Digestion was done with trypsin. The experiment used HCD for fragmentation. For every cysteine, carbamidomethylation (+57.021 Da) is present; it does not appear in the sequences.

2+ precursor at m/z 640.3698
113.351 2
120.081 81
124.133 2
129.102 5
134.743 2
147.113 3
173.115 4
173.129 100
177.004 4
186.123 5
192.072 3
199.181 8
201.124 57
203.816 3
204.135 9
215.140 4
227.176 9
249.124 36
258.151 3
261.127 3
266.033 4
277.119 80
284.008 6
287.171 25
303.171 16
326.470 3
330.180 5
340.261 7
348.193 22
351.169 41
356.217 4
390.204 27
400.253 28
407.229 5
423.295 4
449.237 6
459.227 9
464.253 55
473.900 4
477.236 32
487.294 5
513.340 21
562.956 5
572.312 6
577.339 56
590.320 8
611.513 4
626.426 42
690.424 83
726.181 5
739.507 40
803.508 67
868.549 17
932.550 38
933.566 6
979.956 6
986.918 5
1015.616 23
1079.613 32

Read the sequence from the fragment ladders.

The precursor ion at m/z 640.3698 carries charge 2+, so its neutral mass is 1278.725 Da.

y ions in order from the C-terminus, measured from water plus a proton (19.018):
y1 147.113: +128.095 = K
y2 204.135: +57.022 = G
y3 351.169: +147.034 = M(+15.99)
y4 464.253: +113.084 = L/I
y5 577.339: +113.086 = L/I
y6 690.424: +113.085 = L/I
y7 803.508: +113.084 = L/I
y8 932.550: +129.042 = E
y9 1079.613: +147.063 = F
From the last y ion to the whole peptide (MH+): 200.12 = a mass that would fit L/I + S, or T + V

From a start of one proton (1.007), the b ions read from the N-terminal end:
b2 201.124: +200.117 = a mass that would fit L/I + S, or T + V
b3 348.193: +147.069 = F
b4 477.236: +129.043 = E
b5 590.320: +113.084 = L/I

Together the steps give <200.117>FELLLLM(ox)GK, with each open stretch written as its mass. L = Leu or Ile.

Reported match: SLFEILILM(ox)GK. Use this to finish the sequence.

- SL: calculated 200.116, observed 200.117
The whole peptide comes to 1278.726 Da, against 1278.725 measured.

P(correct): 99%
Explained peaks: 120.081 [imm F] | 129.102 [y1-H2O] | 147.113 [y1] | 173.129 [a2] | 186.123 [y2-H2O] | 199.181 [IL-CO internal] | 201.124 [b2] | 204.135 [y2] | 227.176 [IL internal] | 249.124 [FE-CO internal] | 261.127 [LM(ox) internal] | 277.119 [FE internal] | 287.171 [y3-CH4SO] | 330.180 [b3-H2O] | 340.261 [ILI internal] | 348.193 [b3] | 351.169 [y3] | 356.217 [EIL internal] | 390.204 [LFE internal] | 400.253 [y4-CH4SO] | 449.237 [a4] | 459.227 [b4-H2O] | 464.253 [y4] | 477.236 [b4] | 487.294 [LILM(ox) internal] | 513.340 [y5-CH4SO] | 572.312 [b5-H2O] | 577.339 [y5] | 590.320 [b5] | 626.426 [y6-CH4SO] | 690.424 [y6] | 739.507 [y7-CH4SO] | 803.508 [y7] | 868.549 [y8-CH4SO] | 932.550 [y8] | 1015.616 [y9-CH4SO] | 1079.613 [y9]